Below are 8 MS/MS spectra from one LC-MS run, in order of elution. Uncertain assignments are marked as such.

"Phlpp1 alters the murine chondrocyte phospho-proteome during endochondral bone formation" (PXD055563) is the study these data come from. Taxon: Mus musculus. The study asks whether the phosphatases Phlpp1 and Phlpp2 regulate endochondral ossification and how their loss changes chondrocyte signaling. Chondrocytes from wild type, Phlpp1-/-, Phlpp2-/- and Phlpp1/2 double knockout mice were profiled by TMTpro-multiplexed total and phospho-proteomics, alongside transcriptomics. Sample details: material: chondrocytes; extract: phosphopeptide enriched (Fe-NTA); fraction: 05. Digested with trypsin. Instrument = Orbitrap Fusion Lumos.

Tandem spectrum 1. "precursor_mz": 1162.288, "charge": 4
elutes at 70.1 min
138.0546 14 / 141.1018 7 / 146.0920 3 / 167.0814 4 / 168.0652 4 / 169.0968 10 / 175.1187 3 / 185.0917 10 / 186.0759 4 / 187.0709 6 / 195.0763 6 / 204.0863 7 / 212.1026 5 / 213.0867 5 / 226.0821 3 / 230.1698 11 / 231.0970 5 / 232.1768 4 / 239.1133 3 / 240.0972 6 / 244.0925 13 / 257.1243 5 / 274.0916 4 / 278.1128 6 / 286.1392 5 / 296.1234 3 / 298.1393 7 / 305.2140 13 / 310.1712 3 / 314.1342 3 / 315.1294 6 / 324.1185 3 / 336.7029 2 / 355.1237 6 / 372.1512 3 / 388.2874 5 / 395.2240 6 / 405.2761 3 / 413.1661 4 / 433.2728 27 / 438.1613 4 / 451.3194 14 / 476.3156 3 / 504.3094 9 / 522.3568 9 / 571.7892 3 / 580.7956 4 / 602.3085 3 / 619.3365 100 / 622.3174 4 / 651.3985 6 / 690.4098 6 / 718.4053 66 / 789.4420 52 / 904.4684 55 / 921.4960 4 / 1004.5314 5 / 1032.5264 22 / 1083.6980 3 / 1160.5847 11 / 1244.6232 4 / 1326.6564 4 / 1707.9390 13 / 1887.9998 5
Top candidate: (+304.21)-QADVADQQTTELPAENGETENQS(+79.97)PAS(+79.97)EEEK(+304.21)EAK(+304.21) (0.40); or (+304.21)-QADVADQQT(+79.97)TELPAENGETENQSPAS(+79.97)EEEK(+304.21)EAK(+304.21) (0.20); or (+304.21)-QADVADQQT(+79.97)TELPAENGETENQS(+79.97)PASEEEK(+304.21)EAK(+304.21) (0.10); or (+304.21)-QADVADQQTT(+79.97)ELPAENGETENQSPAS(+79.97)EEEK(+304.21)EAK(+304.21) (0.10)
Observed mass: 4645.123 Da
Ion assignments (best match):
138.0546 14 (?) / 141.1018 7 (internal PA-CO) / 146.0920 3 (?) / 167.0814 4 (?) / 168.0652 4 (?) / 169.0968 10 (internal PA) / 175.1187 3 (?) / 185.0917 10 (?) / 186.0759 4 (?) / 187.0709 6 (internal AD) / 195.0763 6 (?) / 204.0863 7 (?) / 212.1026 5 (?) / 213.0867 5 (internal TE-H2O) / 226.0821 3 (?) / 230.1698 11 (?) / 231.0970 5 (internal TE) / 232.1768 4 (?) / 239.1133 3 (?) / 240.0972 6 (?) / 244.0925 13 (internal DQ) / 257.1243 5 (internal QQ) / 274.0916 4 (?) / 278.1128 6 (?) / 286.1392 5 (internal ADV) / 296.1234 3 (?) / 298.1393 7 (internal PAE) / 305.2140 13 (cleaved tag) / 310.1712 3 (?) / 314.1342 3 (?) / 315.1294 6 (internal ADQ) / 324.1185 3 (?) / 336.7029 2 (?) / 355.1237 6 (?) / 372.1512 3 (internal DQQ) / 388.2874 5 (?) / 395.2240 6 (?) / 405.2761 3 (a1) / 413.1661 4 (?) / 433.2728 27 (b1) / 438.1613 4 (?) / 451.3194 14 (y1) / 476.3156 3 (a2) / 504.3094 9 (b2) / 522.3568 9 (y2) / 571.7892 3 (?) / 580.7956 4 (?) / 602.3085 3 (b3-NH3) / 619.3365 100 (b3) / 622.3174 4 (?) / 651.3985 6 (y3) / 690.4098 6 (a4) / 718.4053 66 (b4) / 789.4420 52 (b5) / 904.4684 55 (b6) / 921.4960 4 (?) / 1004.5314 5 (a7) / 1032.5264 22 (b7) / 1083.6980 3 (y4) / 1160.5847 11 (b8) / 1244.6232 4 (?) / 1326.6564 4 (?) / 1707.9390 13 (y10-H3PO4) / 1887.9998 5 (?)

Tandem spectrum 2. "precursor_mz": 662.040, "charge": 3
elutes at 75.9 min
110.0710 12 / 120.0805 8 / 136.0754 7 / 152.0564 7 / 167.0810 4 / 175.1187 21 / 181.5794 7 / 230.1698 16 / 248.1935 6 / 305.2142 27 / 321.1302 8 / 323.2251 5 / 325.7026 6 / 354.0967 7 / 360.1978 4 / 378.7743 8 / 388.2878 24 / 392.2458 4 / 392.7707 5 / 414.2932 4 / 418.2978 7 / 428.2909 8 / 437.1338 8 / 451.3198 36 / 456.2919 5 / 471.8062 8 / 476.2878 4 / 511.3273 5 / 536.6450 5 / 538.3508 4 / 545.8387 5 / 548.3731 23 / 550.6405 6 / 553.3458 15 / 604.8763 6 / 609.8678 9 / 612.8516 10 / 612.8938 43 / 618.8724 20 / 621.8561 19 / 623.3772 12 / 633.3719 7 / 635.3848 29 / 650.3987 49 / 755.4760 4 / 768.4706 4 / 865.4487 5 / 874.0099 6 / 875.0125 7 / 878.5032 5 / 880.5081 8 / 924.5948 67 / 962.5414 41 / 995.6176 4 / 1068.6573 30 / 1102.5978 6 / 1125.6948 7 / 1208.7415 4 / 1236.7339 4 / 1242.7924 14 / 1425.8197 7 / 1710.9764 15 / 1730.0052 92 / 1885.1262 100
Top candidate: (+304.21)-RPLIAS(+79.97)PSQPPPALR (0.99)
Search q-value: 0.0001
Observed mass: 1983.098 Da
Residues whose order the peaks leave open: R1-I4, P7-Q9, P12-L14
Ion assignments:
110.0710 12 (?) / 120.0805 8 (?) / 136.0754 7 (?) / 152.0564 7 (?) / 167.0810 4 (?) / 175.1187 21 (y1) / 181.5794 7 (?) / 230.1698 16 (?) / 248.1935 6 (?) / 305.2142 27 (cleaved tag) / 321.1302 8 (?) / 323.2251 5 (?) / 325.7026 6 (y6++) / 354.0967 7 (?) / 360.1978 4 (?) / 378.7743 8 (?) / 388.2878 24 (?) / 392.2458 4 (?) / 392.7707 5 (b4++) / 414.2932 4 (?) / 418.2978 7 (?) / 428.2909 8 (b5++) / 437.1338 8 (?) / 451.3198 36 (?) / 456.2919 5 (y4) / 471.8062 8 (?) / 476.2878 4 (internal PPPAL) / 511.3273 5 (b7-H3PO4++) / 536.6450 5 (?) / 538.3508 4 (?) / 545.8387 5 (?) / 548.3731 23 (?) / 550.6405 6 (?) / 553.3458 15 (y5) / 604.8763 6 (?) / 609.8678 9 (?) / 612.8516 10 (?) / 612.8938 43 (?) / 618.8724 20 (b9-H3PO4++) / 621.8561 19 (?) / 623.3772 12 (?) / 633.3719 7 (y6-NH3) / 635.3848 29 (?) / 650.3987 49 (y6) / 755.4760 4 (?) / 768.4706 4 (?) / 865.4487 5 (?) / 874.0099 6 (?) / 875.0125 7 (?) / 878.5032 5 (?) / 880.5081 8 (?) / 924.5948 67 (b6-H3PO4) / 962.5414 41 (y9) / 995.6176 4 (?) / 1068.6573 30 (?) / 1102.5978 6 (b7-NH3) / 1125.6948 7 (?) / 1208.7415 4 (?) / 1236.7339 4 (b9-H3PO4) / 1242.7924 14 (?) / 1425.8197 7 (y14-H3PO4) / 1710.9764 15 (?) / 1730.0052 92 (?) / 1885.1262 100 (?)

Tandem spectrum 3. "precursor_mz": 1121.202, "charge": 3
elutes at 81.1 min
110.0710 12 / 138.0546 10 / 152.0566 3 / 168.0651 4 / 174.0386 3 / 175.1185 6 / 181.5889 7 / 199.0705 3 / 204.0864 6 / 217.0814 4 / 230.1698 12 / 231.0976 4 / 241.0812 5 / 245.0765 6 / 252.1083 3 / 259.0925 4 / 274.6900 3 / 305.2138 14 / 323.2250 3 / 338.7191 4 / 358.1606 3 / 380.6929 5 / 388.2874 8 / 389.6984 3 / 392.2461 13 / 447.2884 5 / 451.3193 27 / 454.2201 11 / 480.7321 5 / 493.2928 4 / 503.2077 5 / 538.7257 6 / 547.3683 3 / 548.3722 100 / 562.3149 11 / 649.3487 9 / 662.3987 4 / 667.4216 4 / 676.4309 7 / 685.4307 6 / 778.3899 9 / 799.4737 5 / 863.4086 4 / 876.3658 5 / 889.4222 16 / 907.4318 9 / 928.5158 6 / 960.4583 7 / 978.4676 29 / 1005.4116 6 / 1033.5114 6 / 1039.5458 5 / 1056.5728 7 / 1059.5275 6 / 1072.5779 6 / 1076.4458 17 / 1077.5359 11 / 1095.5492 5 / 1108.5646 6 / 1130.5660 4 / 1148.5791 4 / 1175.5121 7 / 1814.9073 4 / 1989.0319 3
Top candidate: (+304.21)-STS(+79.97)SEEAVATEAGGSSLDELQENHPK(+304.21) (0.75); or (+304.21)-STSS(+79.97)EEAVATEAGGSSLDELQENHPK(+304.21) (0.25)
Observed mass: 3360.584 Da
Ion assignments (best match):
110.0710 12 (H immonium) / 138.0546 10 (?) / 152.0566 3 (?) / 168.0651 4 (?) / 174.0386 3 (?) / 175.1185 6 (?) / 181.5889 7 (?) / 199.0705 3 (internal SE-H2O) / 204.0864 6 (?) / 217.0814 4 (internal SE) / 230.1698 12 (?) / 231.0976 4 (internal TE) / 241.0812 5 (internal EE-H2O) / 245.0765 6 (internal DE) / 252.1083 3 (internal NH) / 259.0925 4 (internal EE) / 274.6900 3 (y2++) / 305.2138 14 (cleaved tag) / 323.2250 3 (?) / 338.7191 4 (?) / 358.1606 3 (internal LDE) / 380.6929 5 (?) / 388.2874 8 (?) / 389.6984 3 (?) / 392.2461 13 (b1) / 447.2884 5 (?) / 451.3193 27 (y1) / 454.2201 11 (?) / 480.7321 5 (?) / 493.2928 4 (b2) / 503.2077 5 (?) / 538.7257 6 (?) / 547.3683 3 (?) / 548.3722 100 (y2) / 562.3149 11 (b3-H3PO4) / 649.3487 9 (b4-H3PO4) / 662.3987 4 (?) / 667.4216 4 (y3-H2O) / 676.4309 7 (?) / 685.4307 6 (y3) / 778.3899 9 (b5-H3PO4) / 799.4737 5 (y4) / 863.4086 4 (?) / 876.3658 5 (b5) / 889.4222 16 (?) / 907.4318 9 (b6-H3PO4) / 928.5158 6 (y5) / 960.4583 7 (?) / 978.4676 29 (b7-H3PO4) / 1005.4116 6 (b6) / 1033.5114 6 (?) / 1039.5458 5 (y6-NH3) / 1056.5728 7 (y6) / 1059.5275 6 (?) / 1072.5779 6 (?) / 1076.4458 17 (b7) / 1077.5359 11 (b8-H3PO4) / 1095.5492 5 (?) / 1108.5646 6 (?) / 1130.5660 4 (?) / 1148.5791 4 (b9-H3PO4) / 1175.5121 7 (b8) / 1814.9073 4 (y14) / 1989.0319 3 (?)

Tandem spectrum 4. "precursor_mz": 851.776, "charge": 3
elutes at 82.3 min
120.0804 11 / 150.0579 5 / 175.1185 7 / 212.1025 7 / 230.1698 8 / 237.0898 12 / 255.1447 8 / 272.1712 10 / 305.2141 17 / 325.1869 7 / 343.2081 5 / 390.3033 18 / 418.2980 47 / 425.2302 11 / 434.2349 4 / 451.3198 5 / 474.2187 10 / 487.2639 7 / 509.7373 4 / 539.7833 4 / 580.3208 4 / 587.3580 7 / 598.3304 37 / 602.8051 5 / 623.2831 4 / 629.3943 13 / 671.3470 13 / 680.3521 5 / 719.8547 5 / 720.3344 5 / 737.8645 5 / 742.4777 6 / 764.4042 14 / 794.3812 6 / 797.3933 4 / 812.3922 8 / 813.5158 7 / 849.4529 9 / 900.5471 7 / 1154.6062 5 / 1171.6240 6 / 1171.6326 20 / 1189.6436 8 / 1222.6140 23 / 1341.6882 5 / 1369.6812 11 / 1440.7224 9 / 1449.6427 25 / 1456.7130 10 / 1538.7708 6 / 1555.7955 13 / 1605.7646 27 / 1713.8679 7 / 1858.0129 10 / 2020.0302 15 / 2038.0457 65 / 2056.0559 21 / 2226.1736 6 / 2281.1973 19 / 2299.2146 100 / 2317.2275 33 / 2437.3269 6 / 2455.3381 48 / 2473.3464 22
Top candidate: (+304.21)-LPNLASPSAEGPPRPS(+79.97)PGTAPR (0.98)
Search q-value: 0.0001
Observed mass: 2552.306 Da
Residues whose order the peaks leave open: P2-N3, P7-S16, P17-T19
Ion assignments:
120.0804 11 (?) / 150.0579 5 (?) / 175.1185 7 (y1) / 212.1025 7 (?) / 230.1698 8 (?) / 237.0898 12 (?) / 255.1447 8 (y2-NH3) / 272.1712 10 (y2) / 305.2141 17 (cleaved tag) / 325.1869 7 (internal PNL) / 343.2081 5 (y3) / 390.3033 18 (a1) / 418.2980 47 (b1) / 425.2302 11 (?) / 434.2349 4 (?) / 451.3198 5 (?) / 474.2187 10 (?) / 487.2639 7 (?) / 509.7373 4 (?) / 539.7833 4 (?) / 580.3208 4 (y6-H2O) / 587.3580 7 (?) / 598.3304 37 (y6) / 602.8051 5 (?) / 623.2831 4 (?) / 629.3943 13 (b3) / 671.3470 13 (?) / 680.3521 5 (?) / 719.8547 5 (?) / 720.3344 5 (?) / 737.8645 5 (?) / 742.4777 6 (b4) / 764.4042 14 (y8-H3PO4) / 794.3812 6 (?) / 797.3933 4 (?) / 812.3922 8 (?) / 813.5158 7 (b5) / 849.4529 9 (?) / 900.5471 7 (b6) / 1154.6062 5 (?) / 1171.6240 6 (?) / 1171.6326 20 (y12-H3PO4) / 1189.6436 8 (?) / 1222.6140 23 (?) / 1341.6882 5 (?) / 1369.6812 11 (?) / 1440.7224 9 (?) / 1449.6427 25 (?) / 1456.7130 10 (?) / 1538.7708 6 (?) / 1555.7955 13 (y16-H3PO4) / 1605.7646 27 (?) / 1713.8679 7 (y18-H3PO4) / 1858.0129 10 (b16-H3PO4) / 2020.0302 15 (?) / 2038.0457 65 (y21-H3PO4) / 2056.0559 21 (?) / 2226.1736 6 (?) / 2281.1973 19 (?) / 2299.2146 100 (?) / 2317.2275 33 (?) / 2437.3269 6 (?) / 2455.3381 48 (?) / 2473.3464 22 (?)

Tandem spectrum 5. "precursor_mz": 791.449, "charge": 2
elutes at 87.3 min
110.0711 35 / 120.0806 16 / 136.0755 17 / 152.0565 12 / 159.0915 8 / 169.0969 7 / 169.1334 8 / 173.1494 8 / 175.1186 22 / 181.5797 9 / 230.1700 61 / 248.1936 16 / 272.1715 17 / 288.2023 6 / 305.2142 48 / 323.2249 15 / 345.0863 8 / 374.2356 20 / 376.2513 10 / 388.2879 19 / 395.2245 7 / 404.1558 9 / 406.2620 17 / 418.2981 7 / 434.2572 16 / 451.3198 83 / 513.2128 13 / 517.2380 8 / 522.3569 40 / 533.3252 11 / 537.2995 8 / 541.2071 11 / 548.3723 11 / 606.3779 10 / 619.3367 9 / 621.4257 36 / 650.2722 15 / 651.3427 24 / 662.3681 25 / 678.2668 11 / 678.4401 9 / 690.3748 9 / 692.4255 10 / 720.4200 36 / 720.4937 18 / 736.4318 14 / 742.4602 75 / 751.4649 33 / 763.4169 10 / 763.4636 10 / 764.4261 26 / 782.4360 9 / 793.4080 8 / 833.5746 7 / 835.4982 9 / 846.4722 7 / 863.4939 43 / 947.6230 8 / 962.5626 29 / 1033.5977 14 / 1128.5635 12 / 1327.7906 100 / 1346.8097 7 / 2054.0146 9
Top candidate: (+304.21)-S(+79.97)YNLVVAK(+304.21) (0.99)
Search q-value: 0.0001
Observed mass: 1580.883 Da
Residues whose order the peaks leave open: S1-Y2
Ion assignments:
110.0711 35 (?) / 120.0806 16 (?) / 136.0755 17 (Y immonium) / 152.0565 12 (?) / 159.0915 8 (?) / 169.0969 7 (?) / 169.1334 8 (?) / 173.1494 8 (?) / 175.1186 22 (?) / 181.5797 9 (?) / 230.1700 61 (?) / 248.1936 16 (?) / 272.1715 17 (?) / 288.2023 6 (?) / 305.2142 48 (cleaved tag) / 323.2249 15 (?) / 345.0863 8 (?) / 374.2356 20 (?) / 376.2513 10 (?) / 388.2879 19 (?) / 395.2245 7 (?) / 404.1558 9 (?) / 406.2620 17 (?) / 418.2981 7 (?) / 434.2572 16 (?) / 451.3198 83 (y1) / 513.2128 13 (?) / 517.2380 8 (?) / 522.3569 40 (y2) / 533.3252 11 (?) / 537.2995 8 (b2-H3PO4) / 541.2071 11 (?) / 548.3723 11 (?) / 606.3779 10 (?) / 619.3367 9 (?) / 621.4257 36 (y3) / 650.2722 15 (?) / 651.3427 24 (b3-H3PO4) / 662.3681 25 (?) / 678.2668 11 (?) / 678.4401 9 (?) / 690.3748 9 (?) / 692.4255 10 (?) / 720.4200 36 (?) / 720.4937 18 (y4) / 736.4318 14 (?) / 742.4602 75 (precursor-H3PO4++) / 751.4649 33 (?) / 763.4169 10 (?) / 763.4636 10 (?) / 764.4261 26 (b4-H3PO4) / 782.4360 9 (precursor-H2O++) / 793.4080 8 (?) / 833.5746 7 (y5) / 835.4982 9 (?) / 846.4722 7 (?) / 863.4939 43 (b5-H3PO4) / 947.6230 8 (y6) / 962.5626 29 (b6-H3PO4) / 1033.5977 14 (b7-H3PO4) / 1128.5635 12 (?) / 1327.7906 100 (?) / 1346.8097 7 (?) / 2054.0146 9 (?)

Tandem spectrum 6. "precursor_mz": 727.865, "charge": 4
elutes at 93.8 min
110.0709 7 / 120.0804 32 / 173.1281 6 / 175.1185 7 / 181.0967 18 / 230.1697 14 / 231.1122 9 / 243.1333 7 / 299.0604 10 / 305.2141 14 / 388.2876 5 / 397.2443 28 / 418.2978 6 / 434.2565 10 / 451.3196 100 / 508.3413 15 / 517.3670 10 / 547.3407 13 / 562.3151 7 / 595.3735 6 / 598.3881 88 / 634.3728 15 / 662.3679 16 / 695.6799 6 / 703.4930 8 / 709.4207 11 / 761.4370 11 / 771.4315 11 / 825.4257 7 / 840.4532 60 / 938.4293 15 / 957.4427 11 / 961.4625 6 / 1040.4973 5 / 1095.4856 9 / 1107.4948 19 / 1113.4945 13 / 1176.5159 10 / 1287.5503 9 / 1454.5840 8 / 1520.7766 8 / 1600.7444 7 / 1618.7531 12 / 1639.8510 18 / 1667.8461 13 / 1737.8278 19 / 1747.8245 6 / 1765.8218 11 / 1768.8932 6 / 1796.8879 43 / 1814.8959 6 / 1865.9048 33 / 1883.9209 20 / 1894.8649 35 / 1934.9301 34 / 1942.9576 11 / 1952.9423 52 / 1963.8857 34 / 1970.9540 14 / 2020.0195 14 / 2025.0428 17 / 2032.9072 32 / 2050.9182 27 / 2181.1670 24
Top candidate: (+304.21)-ELSHS(+79.97)PPRENSFESSLEFK(+304.21) (0.98)
Observed mass: 2907.431 Da
Residues whose order the peaks leave open: P6-S11, S14-E17
Ion assignments:
110.0709 7 (H immonium) / 120.0804 32 (F immonium) / 173.1281 6 (?) / 175.1185 7 (?) / 181.0967 18 (?) / 230.1697 14 (?) / 231.1122 9 (?) / 243.1333 7 (internal LE) / 299.0604 10 (?) / 305.2141 14 (cleaved tag) / 388.2876 5 (?) / 397.2443 28 (?) / 418.2978 6 (?) / 434.2565 10 (b1) / 451.3196 100 (y1) / 508.3413 15 (?) / 517.3670 10 (?) / 547.3407 13 (b2) / 562.3151 7 (?) / 595.3735 6 (?) / 598.3881 88 (y2) / 634.3728 15 (b3) / 662.3679 16 (?) / 695.6799 6 (?) / 703.4930 8 (?) / 709.4207 11 (y3-H2O) / 761.4370 11 (?) / 771.4315 11 (b4) / 825.4257 7 (?) / 840.4532 60 (b5-H3PO4) / 938.4293 15 (b5) / 957.4427 11 (?) / 961.4625 6 (?) / 1040.4973 5 (?) / 1095.4856 9 (?) / 1107.4948 19 (?) / 1113.4945 13 (?) / 1176.5159 10 (?) / 1287.5503 9 (?) / 1454.5840 8 (?) / 1520.7766 8 (b11-H3PO4) / 1600.7444 7 (b11-H2O) / 1618.7531 12 (b11) / 1639.8510 18 (?) / 1667.8461 13 (b12-H3PO4) / 1737.8278 19 (a12) / 1747.8245 6 (b12-H2O) / 1765.8218 11 (b12) / 1768.8932 6 (?) / 1796.8879 43 (b13-H3PO4) / 1814.8959 6 (?) / 1865.9048 33 (?) / 1883.9209 20 (b14-H3PO4) / 1894.8649 35 (b13) / 1934.9301 34 (?) / 1942.9576 11 (?) / 1952.9423 52 (?) / 1963.8857 34 (b14-H2O) / 1970.9540 14 (b15-H3PO4) / 2020.0195 14 (?) / 2025.0428 17 (?) / 2032.9072 32 (?) / 2050.9182 27 (b15-H2O) / 2181.1670 24 (?)

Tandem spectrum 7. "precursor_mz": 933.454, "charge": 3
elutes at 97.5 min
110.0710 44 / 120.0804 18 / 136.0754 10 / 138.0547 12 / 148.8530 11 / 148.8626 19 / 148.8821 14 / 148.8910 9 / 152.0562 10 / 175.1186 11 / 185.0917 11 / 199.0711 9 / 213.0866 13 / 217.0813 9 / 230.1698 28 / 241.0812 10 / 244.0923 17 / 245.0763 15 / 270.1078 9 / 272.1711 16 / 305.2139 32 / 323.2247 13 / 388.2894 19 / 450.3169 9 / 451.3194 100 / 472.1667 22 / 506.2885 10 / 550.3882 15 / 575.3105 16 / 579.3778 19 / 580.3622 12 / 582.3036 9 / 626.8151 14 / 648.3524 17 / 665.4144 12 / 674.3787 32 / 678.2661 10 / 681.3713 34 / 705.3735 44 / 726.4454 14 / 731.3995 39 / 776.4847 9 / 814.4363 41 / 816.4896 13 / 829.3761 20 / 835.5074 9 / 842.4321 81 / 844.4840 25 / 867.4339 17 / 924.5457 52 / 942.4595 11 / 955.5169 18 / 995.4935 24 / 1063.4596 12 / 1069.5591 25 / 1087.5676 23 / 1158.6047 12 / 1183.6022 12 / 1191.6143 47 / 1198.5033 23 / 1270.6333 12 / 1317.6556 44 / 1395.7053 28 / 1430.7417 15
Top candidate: (+304.21)-LDDGHLNNSLGS(+79.97)PVQADVYFPR (0.99)
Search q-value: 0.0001
Observed mass: 2797.340 Da
Residues whose order the peaks leave open: L1-D3, L10-S12, P13-V14, A16-D17, Y19-F20
Ion assignments:
110.0710 44 (H immonium) / 120.0804 18 (F immonium) / 136.0754 10 (Y immonium) / 138.0547 12 (?) / 148.8530 11 (?) / 148.8626 19 (?) / 148.8821 14 (?) / 148.8910 9 (?) / 152.0562 10 (?) / 175.1186 11 (y1) / 185.0917 11 (?) / 199.0711 9 (?) / 213.0866 13 (?) / 217.0813 9 (?) / 230.1698 28 (?) / 241.0812 10 (?) / 244.0923 17 (?) / 245.0763 15 (?) / 270.1078 9 (?) / 272.1711 16 (y2) / 305.2139 32 (cleaved tag) / 323.2247 13 (?) / 388.2894 19 (?) / 450.3169 9 (?) / 451.3194 100 (?) / 472.1667 22 (?) / 506.2885 10 (?) / 550.3882 15 (?) / 575.3105 16 (?) / 579.3778 19 (?) / 580.3622 12 (?) / 582.3036 9 (y4) / 626.8151 14 (b9-H2O++) / 648.3524 17 (b3) / 665.4144 12 (?) / 674.3787 32 (?) / 678.2661 10 (?) / 681.3713 34 (y5) / 705.3735 44 (b4) / 726.4454 14 (?) / 731.3995 39 (?) / 776.4847 9 (?) / 814.4363 41 (a5) / 816.4896 13 (?) / 829.3761 20 (?) / 835.5074 9 (?) / 842.4321 81 (b5) / 844.4840 25 (?) / 867.4339 17 (y7) / 924.5457 52 (?) / 942.4595 11 (?) / 955.5169 18 (b6) / 995.4935 24 (y8) / 1063.4596 12 (?) / 1069.5591 25 (b7) / 1087.5676 23 (?) / 1158.6047 12 (?) / 1183.6022 12 (b8) / 1191.6143 47 (y10) / 1198.5033 23 (?) / 1270.6333 12 (b9) / 1317.6556 44 (y12-H3PO4) / 1395.7053 28 (?) / 1430.7417 15 (y13-H3PO4)

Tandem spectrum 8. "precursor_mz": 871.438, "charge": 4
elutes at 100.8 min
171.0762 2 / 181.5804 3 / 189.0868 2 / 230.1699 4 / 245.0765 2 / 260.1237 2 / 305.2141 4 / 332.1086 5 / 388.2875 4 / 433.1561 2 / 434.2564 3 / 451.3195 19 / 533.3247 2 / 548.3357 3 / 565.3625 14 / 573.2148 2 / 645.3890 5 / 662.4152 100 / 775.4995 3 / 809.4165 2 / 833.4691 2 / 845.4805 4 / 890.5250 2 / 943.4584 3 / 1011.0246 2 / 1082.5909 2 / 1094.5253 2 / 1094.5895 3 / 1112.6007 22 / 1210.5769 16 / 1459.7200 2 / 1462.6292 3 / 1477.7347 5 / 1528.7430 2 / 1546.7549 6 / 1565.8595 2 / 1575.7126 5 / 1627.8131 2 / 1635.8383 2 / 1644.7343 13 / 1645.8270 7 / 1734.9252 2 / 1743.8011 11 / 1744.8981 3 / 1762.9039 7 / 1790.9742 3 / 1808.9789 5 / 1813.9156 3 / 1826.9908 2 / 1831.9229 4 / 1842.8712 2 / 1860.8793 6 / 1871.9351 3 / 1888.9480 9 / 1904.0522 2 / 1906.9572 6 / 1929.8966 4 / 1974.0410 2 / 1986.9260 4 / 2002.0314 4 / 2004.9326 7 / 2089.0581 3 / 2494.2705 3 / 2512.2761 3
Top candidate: (+304.21)-EVS(+79.97)SRPST(+79.97)PGLSVVSGISATSEDIPNK(+304.21) (0.35); or (+304.21)-EVS(+79.97)SRPS(+79.97)TPGLSVVSGISATSEDIPNK(+304.21) (0.25); or (+304.21)-EVSS(+79.97)RPST(+79.97)PGLSVVSGISATSEDIPNK(+304.21) (0.20); or (+304.21)-EVSS(+79.97)RPS(+79.97)TPGLSVVSGISATSEDIPNK(+304.21) (0.15)
Observed mass: 3481.723 Da
Ion assignments (best match):
171.0762 2 (internal TS-H2O) / 181.5804 3 (?) / 189.0868 2 (internal TS) / 230.1699 4 (?) / 245.0765 2 (internal ED) / 260.1237 2 (internal SAT) / 305.2141 4 (cleaved tag) / 332.1086 5 (internal SED) / 388.2875 4 (?) / 433.1561 2 (internal TSED) / 434.2564 3 (b1) / 451.3195 19 (y1) / 533.3247 2 (b2) / 548.3357 3 (y2-NH3) / 565.3625 14 (y2) / 573.2148 2 (?) / 645.3890 5 (y3-NH3) / 662.4152 100 (y3) / 775.4995 3 (y4) / 809.4165 2 (?) / 833.4691 2 (?) / 845.4805 4 (b5-H3PO4) / 890.5250 2 (y5) / 943.4584 3 (b5) / 1011.0246 2 (?) / 1082.5909 2 (?) / 1094.5253 2 (b18-NH3++) / 1094.5895 3 (?) / 1112.6007 22 (?) / 1210.5769 16 (b8-H3PO4) / 1459.7200 2 (?) / 1462.6292 3 (b10) / 1477.7347 5 (b11-H3PO4) / 1528.7430 2 (?) / 1546.7549 6 (?) / 1565.8595 2 (?) / 1575.7126 5 (b11) / 1627.8131 2 (?) / 1635.8383 2 (?) / 1644.7343 13 (b12-H2O) / 1645.8270 7 (?) / 1734.9252 2 (?) / 1743.8011 11 (b13-H2O) / 1744.8981 3 (?) / 1762.9039 7 (b14-H3PO4) / 1790.9742 3 (?) / 1808.9789 5 (?) / 1813.9156 3 (?) / 1826.9908 2 (?) / 1831.9229 4 (?) / 1842.8712 2 (b14-H2O) / 1860.8793 6 (b14) / 1871.9351 3 (?) / 1888.9480 9 (?) / 1904.0522 2 (?) / 1906.9572 6 (b16-H3PO4) / 1929.8966 4 (b15-H2O) / 1974.0410 2 (?) / 1986.9260 4 (b16-H2O) / 2002.0314 4 (?) / 2004.9326 7 (b16) / 2089.0581 3 (?) / 2494.2705 3 (?) / 2512.2761 3 (?)